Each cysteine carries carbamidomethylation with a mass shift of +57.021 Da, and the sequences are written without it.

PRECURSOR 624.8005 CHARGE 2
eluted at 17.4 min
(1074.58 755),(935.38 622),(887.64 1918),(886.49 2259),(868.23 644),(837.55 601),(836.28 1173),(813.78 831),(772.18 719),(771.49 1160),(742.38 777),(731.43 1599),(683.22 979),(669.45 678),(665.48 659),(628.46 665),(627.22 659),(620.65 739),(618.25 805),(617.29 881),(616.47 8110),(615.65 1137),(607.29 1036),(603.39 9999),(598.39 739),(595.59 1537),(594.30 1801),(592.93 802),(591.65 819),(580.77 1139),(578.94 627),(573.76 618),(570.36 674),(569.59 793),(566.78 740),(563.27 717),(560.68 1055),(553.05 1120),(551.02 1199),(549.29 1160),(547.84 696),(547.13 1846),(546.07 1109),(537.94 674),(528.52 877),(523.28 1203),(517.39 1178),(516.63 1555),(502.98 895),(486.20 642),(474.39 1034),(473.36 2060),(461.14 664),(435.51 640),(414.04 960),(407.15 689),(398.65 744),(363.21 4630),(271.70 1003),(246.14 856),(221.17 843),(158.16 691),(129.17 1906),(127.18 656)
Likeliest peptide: (carb)-NRVSEAADSTR, possible
Observed mass: 1247.586 Da
Peak identities: 363.21 is y3, 549.29 is y5, 836.28 is y8, 935.38 is y9, 771.49 is b7, 886.49 is b8, 461.14 is y4-NH3, 603.39 is y6-NH3, 731.43 is y7-H2O, 683.22 is b6-NH3, 615.65 is prec-H2O(2+)

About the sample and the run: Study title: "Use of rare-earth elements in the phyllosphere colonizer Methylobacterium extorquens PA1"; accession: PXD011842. The origin of the sample is Methylorubrum extorquens PA1. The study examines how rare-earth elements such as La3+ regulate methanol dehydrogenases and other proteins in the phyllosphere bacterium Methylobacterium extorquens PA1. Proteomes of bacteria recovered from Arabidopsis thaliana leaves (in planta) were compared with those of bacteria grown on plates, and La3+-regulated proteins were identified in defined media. The sample: strain: PA1; material: bacterial cells; setting: in planta (Arabidopsis thaliana phyllosphere). enzyme=trypsin. MS2 spectra: HCD, acquired on Orbitrap Fusion. The fragment scans are low resolution (about ±0.5 m/z).